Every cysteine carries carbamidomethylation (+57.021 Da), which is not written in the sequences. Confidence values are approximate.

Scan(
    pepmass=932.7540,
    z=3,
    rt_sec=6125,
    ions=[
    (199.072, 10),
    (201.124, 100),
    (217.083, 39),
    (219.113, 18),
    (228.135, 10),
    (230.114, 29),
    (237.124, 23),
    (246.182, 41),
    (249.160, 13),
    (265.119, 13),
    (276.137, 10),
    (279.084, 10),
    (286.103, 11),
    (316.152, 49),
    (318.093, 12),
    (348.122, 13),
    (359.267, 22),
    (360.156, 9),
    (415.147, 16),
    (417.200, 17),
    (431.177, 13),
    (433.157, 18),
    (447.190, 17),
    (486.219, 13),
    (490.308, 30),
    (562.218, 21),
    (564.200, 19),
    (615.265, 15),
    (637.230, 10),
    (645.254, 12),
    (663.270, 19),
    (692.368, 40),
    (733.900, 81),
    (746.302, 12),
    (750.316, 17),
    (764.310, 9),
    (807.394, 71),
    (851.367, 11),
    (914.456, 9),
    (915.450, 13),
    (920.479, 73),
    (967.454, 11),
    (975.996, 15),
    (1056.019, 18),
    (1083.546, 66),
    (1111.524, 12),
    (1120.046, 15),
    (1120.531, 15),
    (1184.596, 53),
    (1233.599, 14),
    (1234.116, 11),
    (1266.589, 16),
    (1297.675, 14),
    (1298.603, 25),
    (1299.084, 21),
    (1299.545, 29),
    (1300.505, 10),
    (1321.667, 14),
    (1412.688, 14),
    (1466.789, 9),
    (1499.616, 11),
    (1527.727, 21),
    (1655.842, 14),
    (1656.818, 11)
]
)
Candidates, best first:
* TVDTSEMVM[Oxidation]MKDDLTYLDSDMLVK - 0.45
* TVDTSEMVMM[Oxidation]KDDLTYLDSDMLVK - 0.45
Neutral mass: 2795.240 Da
Peaks accounted for for the leading candidate:
201.124  b(2)
920.479  y(8)
807.394  y(7)
1083.546  y(9)
1184.596  y(10)
316.152  b(3)
246.182  y(2)
692.368  y(6)
217.083  int DT
490.308  y(4)
237.124  int TY-CO
359.267  y(3)
1527.727  y(13)
433.157  int DTSE
417.200  b(4)
750.316  b(13)^2
447.190  int SEMV
615.265  b(6)-H2O
1297.675  y(11)
1655.842  y(14)
431.177  int LDSD
265.119  int TY
486.219  b(5)-H2O
348.122  int SEM
746.302  b(7)-H2O
318.093  int DSD
967.454  y(16)^2
1499.616  b(13)
199.072  int DT-H2O
279.084  int M[Oxidation]M
764.310  b(7)

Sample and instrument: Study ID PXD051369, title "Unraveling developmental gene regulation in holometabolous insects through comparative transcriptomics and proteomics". In terms of species, the sample is from Bombyx mori. Sample details: material: whole animal; time: pupa, day 3 post-pupation; stage: pupa. Protease: trypsin. Mass spectrometer Orbitrap Exploris 480, fragmentation HCD.